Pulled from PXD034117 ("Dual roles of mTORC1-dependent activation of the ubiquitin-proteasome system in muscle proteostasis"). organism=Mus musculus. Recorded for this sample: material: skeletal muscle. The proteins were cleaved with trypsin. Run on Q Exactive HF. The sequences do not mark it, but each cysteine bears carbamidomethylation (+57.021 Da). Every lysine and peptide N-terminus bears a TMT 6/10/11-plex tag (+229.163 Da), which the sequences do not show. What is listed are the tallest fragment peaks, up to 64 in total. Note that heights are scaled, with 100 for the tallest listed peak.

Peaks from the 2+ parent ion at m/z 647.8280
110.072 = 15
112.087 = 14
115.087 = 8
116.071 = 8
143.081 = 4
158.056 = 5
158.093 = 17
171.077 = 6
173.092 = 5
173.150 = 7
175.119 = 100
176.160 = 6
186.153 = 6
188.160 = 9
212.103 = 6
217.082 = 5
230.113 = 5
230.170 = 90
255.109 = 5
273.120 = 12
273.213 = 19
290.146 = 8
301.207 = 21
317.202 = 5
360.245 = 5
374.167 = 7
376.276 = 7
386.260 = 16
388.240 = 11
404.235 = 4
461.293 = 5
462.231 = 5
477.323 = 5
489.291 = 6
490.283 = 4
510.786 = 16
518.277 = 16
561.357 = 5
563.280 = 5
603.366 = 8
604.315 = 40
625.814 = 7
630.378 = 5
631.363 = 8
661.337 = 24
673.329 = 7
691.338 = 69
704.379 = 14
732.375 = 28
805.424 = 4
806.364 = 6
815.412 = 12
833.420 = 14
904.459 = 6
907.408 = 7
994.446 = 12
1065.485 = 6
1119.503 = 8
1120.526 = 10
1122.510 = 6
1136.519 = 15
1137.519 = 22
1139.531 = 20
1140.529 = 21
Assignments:
175.12,y_1
230.17,whole tag
691.34,y_7
604.32,b_4
732.38,b_6
661.34,b_5
301.21,b_1
273.21,a_1
158.09,y_1-NH3
833.42,b_7
704.38,a_6
112.09,imm. R-NH3
815.41,b_7-H2O
994.45,y_10
273.12,y_2-NH3
388.24,b_2
1120.53,b_10
290.15,y_2
673.33,y_7-H2O
374.17,y_3-NH3
907.41,y_9
489.29,b_3
904.46,b_8
212.10,int. GAT-H2O
806.36,y_8
461.29,a_3
217.08,int. TD
360.25,a_2
173.09,int. AT
462.23,y_4
230.11,int. GAT
563.28,y_5
805.42,a_7
Interpretation: ASTDGATATDR, firm, 99%
Modifications: only the fixed ones
Formula: C48[13C]4H88N15[15N]O22
Error: +3.9 ppm
Explained intensity: 68%
Measured neutral mass: 1293.641 Da
Residues whose order the peaks leave open: none